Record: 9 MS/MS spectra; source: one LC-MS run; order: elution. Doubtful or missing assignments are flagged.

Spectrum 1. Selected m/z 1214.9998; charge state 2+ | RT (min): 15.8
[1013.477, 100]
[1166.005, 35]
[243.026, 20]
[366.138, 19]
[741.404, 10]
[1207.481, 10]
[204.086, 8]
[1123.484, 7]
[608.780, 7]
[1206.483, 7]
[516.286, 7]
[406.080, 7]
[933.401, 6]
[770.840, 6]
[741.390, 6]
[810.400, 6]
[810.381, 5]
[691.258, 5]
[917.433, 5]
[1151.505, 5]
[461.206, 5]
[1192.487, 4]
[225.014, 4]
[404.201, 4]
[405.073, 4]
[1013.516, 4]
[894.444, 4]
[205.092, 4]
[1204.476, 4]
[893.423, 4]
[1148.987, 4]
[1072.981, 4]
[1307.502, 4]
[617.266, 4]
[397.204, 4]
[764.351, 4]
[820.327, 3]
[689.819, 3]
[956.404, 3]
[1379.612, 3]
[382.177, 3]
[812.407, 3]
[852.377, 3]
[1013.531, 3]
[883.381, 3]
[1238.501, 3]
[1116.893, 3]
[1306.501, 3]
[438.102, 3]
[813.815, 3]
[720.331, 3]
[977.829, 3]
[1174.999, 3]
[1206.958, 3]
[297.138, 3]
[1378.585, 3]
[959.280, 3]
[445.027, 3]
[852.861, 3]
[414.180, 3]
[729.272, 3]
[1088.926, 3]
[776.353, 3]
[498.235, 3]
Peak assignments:
y4 516.286
y6 741.404
y10 1123.484
y11 1238.501
b8 933.401
b11 1306.501
y14-H3PO4++ 764.351
b4-H2O 414.180
precursor-H3PO4++ 1166.005
precursor-NH3++ 1206.483
b11 isotope 1307.502
Leading candidate: GMKDDKEEEEDGTGS[Phospho]PQLNNR, 80%; GMKDDKEEEEDGT[Phospho]GSPQLNNR, 10%
These differ only in where the modification sits.
Species: Homo sapiens | Measured neutral mass: 2427.985 Da

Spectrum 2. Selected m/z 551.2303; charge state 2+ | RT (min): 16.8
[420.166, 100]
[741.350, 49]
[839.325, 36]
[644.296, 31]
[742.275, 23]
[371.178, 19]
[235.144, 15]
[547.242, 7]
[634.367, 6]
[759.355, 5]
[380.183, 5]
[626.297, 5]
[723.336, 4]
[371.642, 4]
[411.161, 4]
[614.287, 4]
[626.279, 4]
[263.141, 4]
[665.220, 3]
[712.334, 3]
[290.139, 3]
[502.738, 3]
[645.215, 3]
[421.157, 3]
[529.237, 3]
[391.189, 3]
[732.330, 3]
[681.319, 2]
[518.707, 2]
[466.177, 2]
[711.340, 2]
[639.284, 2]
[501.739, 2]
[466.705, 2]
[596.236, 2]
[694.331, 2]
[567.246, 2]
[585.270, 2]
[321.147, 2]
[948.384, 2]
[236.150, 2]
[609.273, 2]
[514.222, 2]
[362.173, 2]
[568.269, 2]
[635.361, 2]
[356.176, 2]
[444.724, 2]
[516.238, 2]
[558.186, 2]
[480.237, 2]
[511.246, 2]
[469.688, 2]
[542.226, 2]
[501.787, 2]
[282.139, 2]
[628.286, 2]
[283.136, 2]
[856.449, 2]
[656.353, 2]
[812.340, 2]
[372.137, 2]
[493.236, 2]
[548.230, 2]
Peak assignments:
y2 290.139
y3 391.189
y4 558.186
y5 645.215
y6 742.275
y6++ 371.642
y7 839.325
y7++ 420.166
b2 263.141
y5-H3PO4 547.242
y6-H3PO4 644.296
y7-H3PO4 741.350
y7-H3PO4++ 371.178
y7-H2O++ 411.161
a2 235.144
precursor-H2O++ 542.226
Leading candidate: YVPPSS[Phospho]TDR, 80%; YVPPS[Phospho]STDR, 10%; YVPPSST[Phospho]DR, 5%
These differ only in where the modification sits.
Species: Homo sapiens | Measured neutral mass: 1100.446 Da

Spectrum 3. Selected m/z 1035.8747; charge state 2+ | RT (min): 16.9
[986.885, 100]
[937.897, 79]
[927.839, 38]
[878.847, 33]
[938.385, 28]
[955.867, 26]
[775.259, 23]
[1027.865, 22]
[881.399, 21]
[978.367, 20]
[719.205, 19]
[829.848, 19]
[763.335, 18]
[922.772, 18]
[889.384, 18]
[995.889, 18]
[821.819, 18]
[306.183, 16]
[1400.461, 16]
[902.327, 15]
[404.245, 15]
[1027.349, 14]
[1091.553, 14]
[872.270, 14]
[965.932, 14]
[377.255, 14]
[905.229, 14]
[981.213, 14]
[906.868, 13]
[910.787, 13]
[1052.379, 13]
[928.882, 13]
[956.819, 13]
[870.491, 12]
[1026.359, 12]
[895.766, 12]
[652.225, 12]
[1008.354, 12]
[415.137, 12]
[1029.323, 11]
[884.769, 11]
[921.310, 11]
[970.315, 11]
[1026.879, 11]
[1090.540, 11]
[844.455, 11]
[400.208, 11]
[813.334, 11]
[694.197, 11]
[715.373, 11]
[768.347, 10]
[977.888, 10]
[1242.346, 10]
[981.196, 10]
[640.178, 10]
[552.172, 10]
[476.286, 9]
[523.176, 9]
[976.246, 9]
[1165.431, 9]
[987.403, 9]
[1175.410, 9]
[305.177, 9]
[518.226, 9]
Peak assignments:
y10 1090.540
y16++ 927.839
b8 981.213
y16-H3PO4++ 878.847
b16-NH3++ 910.787
precursor-H3PO4++ 986.885
precursor-H2O++ 1026.879
y10 isotope 1091.553
Leading candidate: TDDT[Phospho]S[Phospho]GEDNDEKEAVASK, 60%; another sequence or form, 40%
Measured neutral mass: 2069.735 Da

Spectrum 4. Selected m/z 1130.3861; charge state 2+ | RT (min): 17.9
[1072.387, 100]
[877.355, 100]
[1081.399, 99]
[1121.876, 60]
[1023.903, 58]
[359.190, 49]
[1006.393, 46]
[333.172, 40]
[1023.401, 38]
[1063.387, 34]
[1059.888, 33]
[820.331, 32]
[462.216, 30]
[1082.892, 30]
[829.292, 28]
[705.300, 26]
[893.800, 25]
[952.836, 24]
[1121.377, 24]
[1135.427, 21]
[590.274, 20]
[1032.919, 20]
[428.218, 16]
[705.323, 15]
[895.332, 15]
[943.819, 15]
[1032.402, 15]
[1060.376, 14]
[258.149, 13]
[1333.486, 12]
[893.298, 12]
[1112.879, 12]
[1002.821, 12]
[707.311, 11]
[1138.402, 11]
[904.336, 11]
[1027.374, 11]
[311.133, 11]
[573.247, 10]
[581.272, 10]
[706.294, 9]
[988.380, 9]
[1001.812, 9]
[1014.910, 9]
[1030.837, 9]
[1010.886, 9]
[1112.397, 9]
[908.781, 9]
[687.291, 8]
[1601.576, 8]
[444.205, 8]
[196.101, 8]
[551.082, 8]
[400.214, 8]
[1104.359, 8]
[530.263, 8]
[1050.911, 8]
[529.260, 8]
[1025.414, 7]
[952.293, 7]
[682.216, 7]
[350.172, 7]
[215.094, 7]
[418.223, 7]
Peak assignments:
y3 333.172
y4 462.216
y5 590.274
y6 705.300
y7 820.331
y8 877.355
y9 1006.393
y10 1135.427
y17++ 1001.812
b4 359.190
b8 829.292
y4-H2O 444.205
y5-NH3 573.247
y6-H2O 687.291
y9-H2O 988.380
y12-H3PO4 1333.486
y17-H3PO4++ 952.836
b5-H3PO4 428.218
b6-H3PO4 529.260
precursor-H3PO4++ 1081.399
precursor-H2O++ 1121.377
precursor-NH3++ 1121.876
Leading candidate: TGVTS[Phospho]TSDS[Phospho]EEEGDDQEGEK, 60%; TGVTSTS[Phospho]DS[Phospho]EEEGDDQEGEK, 20%; TGVTST[Phospho]SDS[Phospho]EEEGDDQEGEK, 15%
These differ only in where the modification sits.
Species: Homo sapiens | Measured neutral mass: 2258.758 Da

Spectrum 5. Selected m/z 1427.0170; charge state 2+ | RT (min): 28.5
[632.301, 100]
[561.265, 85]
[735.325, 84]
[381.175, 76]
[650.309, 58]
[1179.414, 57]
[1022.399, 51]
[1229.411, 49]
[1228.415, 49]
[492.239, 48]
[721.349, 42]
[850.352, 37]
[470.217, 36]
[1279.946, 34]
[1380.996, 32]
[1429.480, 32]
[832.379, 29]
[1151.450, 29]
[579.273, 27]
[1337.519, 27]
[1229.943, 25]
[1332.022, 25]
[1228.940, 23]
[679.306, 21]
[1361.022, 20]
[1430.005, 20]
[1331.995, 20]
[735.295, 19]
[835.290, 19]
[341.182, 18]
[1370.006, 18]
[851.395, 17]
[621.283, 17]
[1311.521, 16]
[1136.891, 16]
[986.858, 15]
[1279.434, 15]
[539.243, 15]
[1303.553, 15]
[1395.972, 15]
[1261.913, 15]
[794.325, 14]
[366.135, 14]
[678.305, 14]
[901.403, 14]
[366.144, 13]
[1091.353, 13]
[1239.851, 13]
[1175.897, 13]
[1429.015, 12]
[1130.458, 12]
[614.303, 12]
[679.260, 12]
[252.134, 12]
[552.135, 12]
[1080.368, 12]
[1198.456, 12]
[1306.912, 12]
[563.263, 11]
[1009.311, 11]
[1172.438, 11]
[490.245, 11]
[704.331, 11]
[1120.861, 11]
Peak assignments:
y4 492.239
y5 621.283
y6 678.305
y7 735.325
y8 850.352
y10 1022.399
y11 1151.450
y13 1337.519
y23++ 1228.415
y21-H3PO4++ 1080.368
y21-NH3++ 1120.861
y24-H3PO4++ 1229.943
b4-NH3 381.175
b6-NH3 579.273
b7-NH3 650.309
b8-NH3 721.349
internal PTAA 341.182
Leading candidate: QPATPTAAES[Phospho]S[Phospho]EGEGEEGDDGGETESR, 90%
Species: Homo sapiens | Measured neutral mass: 2852.019 Da

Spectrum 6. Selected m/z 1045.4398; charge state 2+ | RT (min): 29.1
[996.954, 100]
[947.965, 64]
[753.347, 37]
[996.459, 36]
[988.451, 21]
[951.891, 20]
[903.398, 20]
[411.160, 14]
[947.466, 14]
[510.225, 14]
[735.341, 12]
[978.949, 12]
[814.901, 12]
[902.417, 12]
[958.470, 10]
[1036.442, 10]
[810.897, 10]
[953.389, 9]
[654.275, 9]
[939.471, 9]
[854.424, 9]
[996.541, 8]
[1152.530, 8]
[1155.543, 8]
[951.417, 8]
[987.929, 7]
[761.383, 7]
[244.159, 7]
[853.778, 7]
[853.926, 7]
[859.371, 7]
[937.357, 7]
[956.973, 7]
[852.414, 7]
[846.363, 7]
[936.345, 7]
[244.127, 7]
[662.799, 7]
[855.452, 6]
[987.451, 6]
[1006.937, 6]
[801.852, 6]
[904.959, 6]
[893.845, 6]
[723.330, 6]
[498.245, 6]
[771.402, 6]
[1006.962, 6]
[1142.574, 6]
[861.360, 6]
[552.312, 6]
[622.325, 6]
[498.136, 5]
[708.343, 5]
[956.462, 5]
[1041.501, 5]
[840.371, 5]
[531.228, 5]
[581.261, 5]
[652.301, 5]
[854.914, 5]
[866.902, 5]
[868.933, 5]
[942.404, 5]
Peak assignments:
y2 244.159
y3 411.160
y16++ 859.371
y18++ 951.417
b5 510.225
b7 654.275
b8 753.347
b9 840.371
y9-NH3 953.389
y11-H3PO4 1152.530
y18-H3PO4++ 902.417
y18-H2O++ 942.404
b8-H2O 735.341
b14-H3PO4++ 662.799
precursor-H3PO4++ 996.459
precursor-H2O++ 1036.442
internal GSV 244.127
Leading candidate: STPSHGSVSS[Phospho]LNSTGSLS[Phospho]PK, 40%; STPSHGSVSSLNS[Phospho]TGSLS[Phospho]PK, 20%; STPSHGSVSSLNSTGS[Phospho]LS[Phospho]PK, 15%; STPSHGSVSSLNST[Phospho]GSLS[Phospho]PK, 10%; another sequence or form, 15%
These differ only in where the modification sits.
Measured neutral mass: 2088.865 Da

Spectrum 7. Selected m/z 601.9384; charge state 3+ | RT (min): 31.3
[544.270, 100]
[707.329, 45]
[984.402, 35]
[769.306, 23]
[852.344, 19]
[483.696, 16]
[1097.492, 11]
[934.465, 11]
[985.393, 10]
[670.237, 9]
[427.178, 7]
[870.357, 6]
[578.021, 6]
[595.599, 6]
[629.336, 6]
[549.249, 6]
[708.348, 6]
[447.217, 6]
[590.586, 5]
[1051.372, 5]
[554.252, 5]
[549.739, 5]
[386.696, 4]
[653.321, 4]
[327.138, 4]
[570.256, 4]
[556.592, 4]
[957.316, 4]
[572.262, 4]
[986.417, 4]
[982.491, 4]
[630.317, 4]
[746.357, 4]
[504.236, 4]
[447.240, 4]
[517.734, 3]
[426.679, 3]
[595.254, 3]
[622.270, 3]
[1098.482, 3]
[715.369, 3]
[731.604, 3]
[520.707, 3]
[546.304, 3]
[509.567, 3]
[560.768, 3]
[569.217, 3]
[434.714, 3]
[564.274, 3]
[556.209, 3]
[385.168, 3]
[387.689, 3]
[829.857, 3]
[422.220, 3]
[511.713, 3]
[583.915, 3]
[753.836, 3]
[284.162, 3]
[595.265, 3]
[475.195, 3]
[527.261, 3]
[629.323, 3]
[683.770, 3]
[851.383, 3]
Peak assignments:
y5 447.217
y6 544.270
y7 707.329
y9 934.465
b6 670.237
b7 769.306
b8 870.357
b9 984.402
b10 1097.492
b10++ 549.249
y16-NH3++ 829.857
b6-H3PO4 572.262
b8-H2O 852.344
b8-H3PO4++ 386.696
b8-H2O++ 426.679
b8-NH3++ 427.178
b9-H2O++ 483.696
b11-NH3++ 622.270
b12-H3PO4++ 630.317
Leading candidate: KTSAS[Phospho]DVTNIYPGDAGK, 35%; KTS[Phospho]ASDVTNIYPGDAGK, 35%; KT[Phospho]SASDVTNIYPGDAGK, 15%
These differ only in where the modification sits.
Species: Homo sapiens | Measured neutral mass: 1802.793 Da

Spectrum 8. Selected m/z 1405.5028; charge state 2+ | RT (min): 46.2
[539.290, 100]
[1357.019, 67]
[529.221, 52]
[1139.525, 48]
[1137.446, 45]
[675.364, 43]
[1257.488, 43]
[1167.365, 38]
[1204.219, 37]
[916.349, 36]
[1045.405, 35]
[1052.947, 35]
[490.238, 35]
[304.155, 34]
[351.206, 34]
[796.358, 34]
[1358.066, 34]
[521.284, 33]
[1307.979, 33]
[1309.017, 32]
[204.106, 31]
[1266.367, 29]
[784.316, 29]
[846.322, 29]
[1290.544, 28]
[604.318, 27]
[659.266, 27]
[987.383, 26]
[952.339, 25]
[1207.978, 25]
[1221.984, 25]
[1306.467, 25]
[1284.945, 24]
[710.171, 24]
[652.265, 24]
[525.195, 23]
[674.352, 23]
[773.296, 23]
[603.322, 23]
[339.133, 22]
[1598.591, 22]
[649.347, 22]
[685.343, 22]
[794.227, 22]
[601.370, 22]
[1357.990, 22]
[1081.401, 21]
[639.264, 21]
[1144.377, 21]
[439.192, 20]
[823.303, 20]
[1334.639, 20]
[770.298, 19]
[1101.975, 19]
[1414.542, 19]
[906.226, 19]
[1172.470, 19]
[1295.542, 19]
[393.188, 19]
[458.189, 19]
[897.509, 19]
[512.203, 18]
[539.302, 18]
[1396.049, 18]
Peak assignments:
y3 490.238
y4 603.322
y5 674.352
y11 1414.542
b5 458.189
b6 529.221
b9 916.349
b10 987.383
b13 1172.470
Leading candidate: AEAGEAEEEAGAGS[Phospho]GS[Phospho]EAEEDALWER, 90%
Species: Homo sapiens | Measured neutral mass: 2808.991 Da

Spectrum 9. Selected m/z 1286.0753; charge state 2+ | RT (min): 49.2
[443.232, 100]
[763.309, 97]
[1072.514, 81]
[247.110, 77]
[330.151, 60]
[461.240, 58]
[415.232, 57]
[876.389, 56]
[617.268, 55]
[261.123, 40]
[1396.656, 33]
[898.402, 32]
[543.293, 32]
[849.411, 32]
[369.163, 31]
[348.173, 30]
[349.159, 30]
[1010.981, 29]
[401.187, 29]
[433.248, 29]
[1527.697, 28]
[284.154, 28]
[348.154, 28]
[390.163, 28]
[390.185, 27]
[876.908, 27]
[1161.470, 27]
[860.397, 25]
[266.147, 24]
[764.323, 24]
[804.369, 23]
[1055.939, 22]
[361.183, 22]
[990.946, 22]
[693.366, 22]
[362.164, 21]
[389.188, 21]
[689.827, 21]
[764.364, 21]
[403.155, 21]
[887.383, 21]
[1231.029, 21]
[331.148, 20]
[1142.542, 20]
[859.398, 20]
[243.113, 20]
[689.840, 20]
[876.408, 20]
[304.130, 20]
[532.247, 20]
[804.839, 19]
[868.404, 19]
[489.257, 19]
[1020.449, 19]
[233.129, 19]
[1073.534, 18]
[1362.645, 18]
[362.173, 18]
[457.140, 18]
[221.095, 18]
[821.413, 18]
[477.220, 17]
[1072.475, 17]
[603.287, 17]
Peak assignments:
y5 532.247
y6 603.287
y7 763.309
y8 876.408
y10 1072.514
y19++ 1055.939
b2 247.110
b3 348.154
b4 461.240
b7 849.411
y14-H3PO4 1396.656
y15-H3PO4 1527.697
y15-H3PO4++ 764.364
y15-NH3++ 804.839
y17-H3PO4++ 876.908
b3-H2O 330.151
b4-H2O 443.232
a4 433.248
a7 821.413
internal M[Oxidation]TI 362.173
internal PYQPM 617.268
Leading candidate: VM[Oxidation]TIPYQPMPASS[Phospho]PVIC[Carbamidomethyl]AGGQDR, 85%; VM[Oxidation]TIPYQPMPAS[Phospho]SPVIC[Carbamidomethyl]AGGQDR, 10%
These differ only in where the modification sits.
Species: Homo sapiens | Measured neutral mass: 2570.136 Da

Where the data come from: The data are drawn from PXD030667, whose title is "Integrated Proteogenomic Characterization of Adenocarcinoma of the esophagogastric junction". The sample material stems from Homo sapiens. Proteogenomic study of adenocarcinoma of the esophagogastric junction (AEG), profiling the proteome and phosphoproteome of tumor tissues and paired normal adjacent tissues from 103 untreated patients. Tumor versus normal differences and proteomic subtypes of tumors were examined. Protease used: trypsin. The measurements were made on autoflex.